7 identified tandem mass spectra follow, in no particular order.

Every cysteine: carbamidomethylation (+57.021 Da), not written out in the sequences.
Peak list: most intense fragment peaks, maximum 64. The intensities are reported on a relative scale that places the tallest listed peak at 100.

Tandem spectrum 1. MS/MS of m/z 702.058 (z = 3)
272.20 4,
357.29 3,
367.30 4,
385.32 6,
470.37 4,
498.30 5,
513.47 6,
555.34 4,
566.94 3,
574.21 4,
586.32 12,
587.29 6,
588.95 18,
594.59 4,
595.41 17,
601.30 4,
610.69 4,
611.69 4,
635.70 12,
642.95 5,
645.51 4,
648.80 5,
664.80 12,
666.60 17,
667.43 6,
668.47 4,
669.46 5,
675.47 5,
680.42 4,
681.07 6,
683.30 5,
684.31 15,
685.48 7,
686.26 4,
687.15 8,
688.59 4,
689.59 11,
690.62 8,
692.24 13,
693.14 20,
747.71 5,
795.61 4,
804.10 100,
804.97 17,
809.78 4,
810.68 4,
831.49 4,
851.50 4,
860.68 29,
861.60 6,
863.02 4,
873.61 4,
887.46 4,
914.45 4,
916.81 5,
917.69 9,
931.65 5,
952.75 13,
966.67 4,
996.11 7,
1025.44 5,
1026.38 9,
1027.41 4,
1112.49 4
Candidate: LSALLPDETKQHLDSVLPK (90%)
Peak identities:
357.29,y3
804.10,y14^2
860.68,y15^2
952.75,y17^2
635.70,y17^3
996.11,y18^2
664.80,y18^3
385.32,b4
498.30,b5
595.41,b6
367.30,b4-H2O

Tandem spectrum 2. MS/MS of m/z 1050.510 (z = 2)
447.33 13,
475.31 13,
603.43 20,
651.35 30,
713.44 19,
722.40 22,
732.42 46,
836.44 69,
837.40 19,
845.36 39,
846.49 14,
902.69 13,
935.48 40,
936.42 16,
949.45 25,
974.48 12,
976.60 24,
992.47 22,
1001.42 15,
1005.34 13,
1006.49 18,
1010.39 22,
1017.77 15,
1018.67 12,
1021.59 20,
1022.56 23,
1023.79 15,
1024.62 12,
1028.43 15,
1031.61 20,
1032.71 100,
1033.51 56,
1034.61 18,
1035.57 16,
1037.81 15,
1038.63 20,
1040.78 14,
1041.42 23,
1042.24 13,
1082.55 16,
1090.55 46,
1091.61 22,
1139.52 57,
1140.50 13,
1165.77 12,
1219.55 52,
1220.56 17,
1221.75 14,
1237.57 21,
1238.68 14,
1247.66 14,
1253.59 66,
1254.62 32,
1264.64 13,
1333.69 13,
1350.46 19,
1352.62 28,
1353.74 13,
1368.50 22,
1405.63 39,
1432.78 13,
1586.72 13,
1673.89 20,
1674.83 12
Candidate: QNLASSFVNGFVNAGFGQDK (99%)
Peak identities:
447.33,y4
651.35,y6
722.40,y7
836.44,y8
935.48,y9
1082.55,y10
1139.52,y11
1253.59,y12
1352.62,y13
1586.72,y15
1673.89,y16
1264.64,b12
1001.42,b10-NH3
1247.66,b12-NH3
1432.78,b14-NH3
1041.42,precursor-H2O^2
837.40,y8 13C
936.42,y9 13C
1140.50,y11 13C
1254.62,y12 13C
1353.74,y13 13C
1674.83,y16 13C

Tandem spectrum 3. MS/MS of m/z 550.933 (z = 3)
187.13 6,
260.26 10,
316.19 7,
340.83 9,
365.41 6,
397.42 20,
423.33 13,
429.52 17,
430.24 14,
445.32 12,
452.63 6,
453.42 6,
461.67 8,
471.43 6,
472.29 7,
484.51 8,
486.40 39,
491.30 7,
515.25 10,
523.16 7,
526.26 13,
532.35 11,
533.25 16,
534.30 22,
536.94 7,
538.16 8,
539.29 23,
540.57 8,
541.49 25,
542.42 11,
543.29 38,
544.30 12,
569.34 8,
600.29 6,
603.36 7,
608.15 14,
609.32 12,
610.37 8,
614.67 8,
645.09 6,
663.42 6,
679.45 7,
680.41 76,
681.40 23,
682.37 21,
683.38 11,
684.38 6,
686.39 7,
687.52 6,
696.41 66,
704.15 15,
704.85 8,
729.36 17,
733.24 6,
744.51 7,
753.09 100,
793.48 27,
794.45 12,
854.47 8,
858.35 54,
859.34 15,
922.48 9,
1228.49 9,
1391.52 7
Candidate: NEDAIGEELQEYLK (99%)
Peak identities:
260.26,y2
423.33,y3
680.41,y5
340.83,y5^2
793.48,y6
397.42,y6^2
922.48,y7
461.67,y7^2
430.24,b4
543.29,b5
600.29,b6
729.36,b7
365.41,b7^2
858.35,b8
429.52,b8^2
486.40,b9^2
1228.49,b11
614.67,b11^2
1391.52,b12
696.41,b12^2
753.09,b13^2
534.30,y4-H2O
663.42,y5-NH3
541.49,b10-H2O^2
515.25,a5
526.26,b5-NH3 or y8^2
544.30,b5 13C
681.40,y5 13C
794.45,y6 13C
859.34,b8 13C

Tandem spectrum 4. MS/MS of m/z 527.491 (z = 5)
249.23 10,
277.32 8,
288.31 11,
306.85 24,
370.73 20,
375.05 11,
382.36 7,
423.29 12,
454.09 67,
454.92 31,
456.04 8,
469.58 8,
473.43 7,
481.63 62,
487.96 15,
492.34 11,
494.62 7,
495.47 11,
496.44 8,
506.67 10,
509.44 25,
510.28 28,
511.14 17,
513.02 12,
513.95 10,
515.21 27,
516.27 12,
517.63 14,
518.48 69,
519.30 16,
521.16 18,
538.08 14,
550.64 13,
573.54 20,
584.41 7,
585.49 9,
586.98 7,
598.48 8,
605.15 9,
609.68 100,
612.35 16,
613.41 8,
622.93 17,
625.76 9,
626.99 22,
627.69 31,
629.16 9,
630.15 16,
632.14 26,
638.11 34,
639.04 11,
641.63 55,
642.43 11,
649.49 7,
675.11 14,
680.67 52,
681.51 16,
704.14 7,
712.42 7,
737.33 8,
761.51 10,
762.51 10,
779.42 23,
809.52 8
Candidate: KAPASEKPPPAAEPPKEPAKPAEAPK (99%)
Peak identities:
515.21,y5
612.35,y6
306.85,y6^2
680.67,y13^2
641.63,y19^3
584.41,b6
712.42,b7
809.52,b8
573.54,b12^2
638.11,b13^2
454.09,y13^3 or b9^2
516.27,y5 13C
613.41,y6 13C

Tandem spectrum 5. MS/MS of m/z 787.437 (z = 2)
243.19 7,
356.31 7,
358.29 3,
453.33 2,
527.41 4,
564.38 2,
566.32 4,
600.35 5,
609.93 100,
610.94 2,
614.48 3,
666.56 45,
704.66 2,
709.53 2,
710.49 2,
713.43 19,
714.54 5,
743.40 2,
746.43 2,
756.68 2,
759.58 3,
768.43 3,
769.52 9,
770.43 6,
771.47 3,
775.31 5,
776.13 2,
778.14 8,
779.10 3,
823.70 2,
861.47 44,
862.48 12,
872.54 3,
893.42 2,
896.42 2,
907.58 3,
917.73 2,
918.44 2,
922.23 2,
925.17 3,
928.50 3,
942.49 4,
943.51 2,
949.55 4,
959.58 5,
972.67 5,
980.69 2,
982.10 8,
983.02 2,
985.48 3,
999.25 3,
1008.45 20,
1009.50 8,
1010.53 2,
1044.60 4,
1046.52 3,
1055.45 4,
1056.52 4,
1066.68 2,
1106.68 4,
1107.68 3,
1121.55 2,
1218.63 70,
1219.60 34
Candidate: LELPIFPSLSGLCK (90%)
Peak identities:
564.38,y5
861.47,y8
1008.45,y9
1121.55,y10
1218.63,y11
609.93,y11^2
666.56,y12^2
243.19,b2
356.31,b3
453.33,b4
566.32,b5
713.43,b6
746.43,y7-H2O
714.54,b6 13C
862.48,y8 13C
1009.50,y9 13C
1219.60,y11 13C

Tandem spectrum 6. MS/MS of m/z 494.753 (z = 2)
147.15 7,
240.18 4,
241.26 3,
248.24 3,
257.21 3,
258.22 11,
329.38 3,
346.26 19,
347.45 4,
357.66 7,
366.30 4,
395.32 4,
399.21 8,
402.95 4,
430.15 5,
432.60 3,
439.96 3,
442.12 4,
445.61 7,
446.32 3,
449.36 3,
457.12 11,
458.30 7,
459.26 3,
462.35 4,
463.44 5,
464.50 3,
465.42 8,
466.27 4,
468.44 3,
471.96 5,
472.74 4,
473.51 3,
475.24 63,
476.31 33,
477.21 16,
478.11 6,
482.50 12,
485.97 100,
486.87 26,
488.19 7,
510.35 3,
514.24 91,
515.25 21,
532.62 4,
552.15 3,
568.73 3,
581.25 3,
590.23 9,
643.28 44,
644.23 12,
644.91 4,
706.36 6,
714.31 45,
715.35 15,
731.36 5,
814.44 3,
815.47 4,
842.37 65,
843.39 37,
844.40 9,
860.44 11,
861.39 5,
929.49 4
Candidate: RIEDEAQK (90%)
Peak identities:
147.15,y1
346.26,y3
475.24,y4
590.23,y5
399.21,b3
514.24,b4
643.28,b5
714.31,b6
842.37,b7
257.21,y2-H2O
485.97,precursor-H2O^2
515.25,b4 13C
644.23,b5 13C
715.35,b6 13C
843.39,b7 13C

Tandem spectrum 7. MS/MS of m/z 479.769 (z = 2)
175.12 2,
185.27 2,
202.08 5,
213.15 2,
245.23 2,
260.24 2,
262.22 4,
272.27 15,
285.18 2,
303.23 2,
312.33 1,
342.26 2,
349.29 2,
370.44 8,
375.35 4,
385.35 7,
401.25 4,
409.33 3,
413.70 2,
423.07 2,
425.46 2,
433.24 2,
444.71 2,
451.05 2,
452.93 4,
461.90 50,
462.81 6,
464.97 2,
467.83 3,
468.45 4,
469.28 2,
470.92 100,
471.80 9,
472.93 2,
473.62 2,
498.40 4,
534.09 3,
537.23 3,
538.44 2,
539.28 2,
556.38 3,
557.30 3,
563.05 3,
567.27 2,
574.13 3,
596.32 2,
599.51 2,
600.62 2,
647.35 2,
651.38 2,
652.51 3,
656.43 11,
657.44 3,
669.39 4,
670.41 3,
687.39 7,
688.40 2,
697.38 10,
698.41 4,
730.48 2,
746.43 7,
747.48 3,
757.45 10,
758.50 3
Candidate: NSTGTLIPR (99%)
Peak identities:
272.27,y2
385.35,y3
498.40,y4
656.43,y6
757.45,y7
202.08,b2
687.39,b7
370.44,y7-H2O^2
556.38,b6-H2O
557.30,b6-NH3
669.39,b7-H2O
470.92,precursor-H2O^2
657.44,y6 13C
688.40,b7 13C
758.50,y7 13C

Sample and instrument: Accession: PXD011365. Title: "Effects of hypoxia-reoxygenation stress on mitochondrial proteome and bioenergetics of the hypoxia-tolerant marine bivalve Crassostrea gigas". Source organism: Magallana gigas. The proteins were cleaved with trypsin. MS2 resolution: low (0.5 m/z tolerance).